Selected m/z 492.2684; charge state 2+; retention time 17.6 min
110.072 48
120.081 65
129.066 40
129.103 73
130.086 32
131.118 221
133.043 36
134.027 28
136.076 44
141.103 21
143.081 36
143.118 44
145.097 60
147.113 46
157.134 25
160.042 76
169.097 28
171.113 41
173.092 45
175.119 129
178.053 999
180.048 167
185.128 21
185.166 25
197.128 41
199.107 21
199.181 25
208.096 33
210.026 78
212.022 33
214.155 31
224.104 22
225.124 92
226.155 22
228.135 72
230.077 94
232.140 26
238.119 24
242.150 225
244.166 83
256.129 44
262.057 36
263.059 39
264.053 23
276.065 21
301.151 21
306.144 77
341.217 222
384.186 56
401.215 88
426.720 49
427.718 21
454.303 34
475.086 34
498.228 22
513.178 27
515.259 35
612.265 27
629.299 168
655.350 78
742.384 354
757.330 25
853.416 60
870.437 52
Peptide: LQINNPER, probability 0.99
Modifications: none; Formula: C41H70N14O14; Calculated mass: 982.5196 Da; Backbone bonds with an ion: 6 of 7; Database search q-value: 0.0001; Protein: Uncharacterized protein (CHLRE_07g354850v5, A0A2K3DLM1); Organism: Chlamydomonas reinhardtii; Precursor neutral mass: 982.522 Da; Order not fixed by the main ion series: P6-E7
Matched peaks: 175.119 [y1], 214.155 [a2], 225.124 [b2-NH3], 242.150 [b2], 384.186 [y3-NH3], 401.215 [y3], 426.720 [y7-H2O++], 498.228 [y4-NH3], 515.259 [y4], 629.299 [y5], 742.384 [y6], 853.416 [y7-NH3], 870.437 [y7]

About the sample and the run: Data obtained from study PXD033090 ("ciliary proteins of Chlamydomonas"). This one is from Chlamydomonas reinhardtii. Sample details: strain: 21gr (CC-1690, mt+); genotype: wild type; material: cilia. Digestion enzyme: trypsin. Setup: Q Exactive HF, HCD.